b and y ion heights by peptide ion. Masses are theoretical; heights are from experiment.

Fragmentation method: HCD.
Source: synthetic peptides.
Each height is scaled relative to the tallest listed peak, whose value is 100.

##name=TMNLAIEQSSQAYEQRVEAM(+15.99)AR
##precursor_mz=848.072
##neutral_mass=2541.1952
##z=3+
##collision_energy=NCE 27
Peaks
175.119 (2) y1+
233.095 (6) b2+
347.138 (12) b3+
460.222 (4) b4+
464.229 (1) y4+
531.260 (5) b5+
634.806 (1) y10++
670.325 (1) y11++
777.870 (6) y13++
821.386 (10) y14++
848.441 (100) y7+
885.415 (12) y15++
949.937 (34) y16++
975.473 (3) b17++
1006.479 (32) y17++
1041.997 (32) y18++
1098.539 (7) y19++
1155.561 (9) y20++

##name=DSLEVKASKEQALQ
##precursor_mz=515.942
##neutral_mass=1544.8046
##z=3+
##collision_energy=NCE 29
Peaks
147.076 (100) y1+
203.066 (25) b2+
260.160 (12) y2+
316.150 (8) b3+
331.198 (1) y3+
445.193 (16) b4+
459.256 (1) y4+
501.783 (7) y9++
544.261 (9) b5+
551.317 (14) y10++
608.314 (6) b11++
615.838 (19) y11++
643.833 (12) b12++
672.380 (41) y12++
700.375 (10) b13++
715.896 (5) y13++
716.394 (5) y6+
743.393 (9) b7+
803.426 (9) y7+
830.425 (4) b8+
874.463 (6) y8+
1002.558 (2) y9+

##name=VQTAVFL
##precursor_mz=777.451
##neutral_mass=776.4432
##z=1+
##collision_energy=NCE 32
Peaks
228.134 (95) b2+
279.170 (34) y2+
329.182 (50) b3+
400.219 (100) b4+
499.287 (28) b5+

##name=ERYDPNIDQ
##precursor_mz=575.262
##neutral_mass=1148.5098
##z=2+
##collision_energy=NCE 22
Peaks
147.076 (43) y1+
262.103 (78) y2+
286.151 (2) b2+
375.187 (6) y3+
388.172 (7) b6++
444.714 (10) b7++
449.214 (3) b3+
502.228 (13) b8++
564.241 (24) b4+
586.283 (11) y5+
661.294 (2) b5+
775.337 (34) b6+
888.421 (100) b7+
1003.448 (62) b8+

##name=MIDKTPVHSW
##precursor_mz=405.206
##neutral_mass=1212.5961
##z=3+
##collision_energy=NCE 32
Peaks
205.097 (34) y1+
245.132 (15) b2+
292.129 (52) y2+
313.158 (25) y5++
360.159 (4) b3+
393.215 (3) b7++
427.730 (9) y7++
429.188 (81) y3+
485.243 (13) y8++
488.254 (4) b4+
528.257 (16) y4+
541.785 (9) y9++
589.301 (9) b5+
625.309 (100) y5+
726.357 (44) y6+
785.423 (4) b7+
854.452 (11) y7+
969.479 (16) y8+

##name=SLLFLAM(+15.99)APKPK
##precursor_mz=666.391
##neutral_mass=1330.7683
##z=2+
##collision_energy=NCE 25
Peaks
201.123 (80) b2+
244.166 (40) y2+
314.207 (90) b3+
461.276 (40) b4+
469.313 (30) y4+
509.791 (50) y9++
540.350 (20) y5+
566.333 (100) y10++
574.360 (20) b5+
687.386 (30) y6+
758.423 (90) y7+
863.470 (10) b8+
871.507 (70) y8+
1018.575 (60) y9+
1131.659 (20) y10+

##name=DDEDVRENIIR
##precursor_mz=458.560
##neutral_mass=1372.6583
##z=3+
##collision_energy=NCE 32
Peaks
175.119 (19) y1+
231.061 (14) b2+
288.203 (12) y2+
360.104 (2) b3+
400.741 (13) y6++
401.287 (3) y3+
450.275 (100) y7++
507.788 (37) y8++
515.330 (4) y4+
572.309 (41) y9++
629.823 (13) y10++
644.373 (6) y5+

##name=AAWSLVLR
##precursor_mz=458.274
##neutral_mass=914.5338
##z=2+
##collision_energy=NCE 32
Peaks
143.081 (15) b2+
175.119 (15) y1+
288.203 (12) y2+
329.161 (5) b3+
387.271 (37) y3+
416.193 (5) b4+
500.355 (44) y4+
587.388 (100) y5+
773.467 (45) y6+
844.504 (5) y7+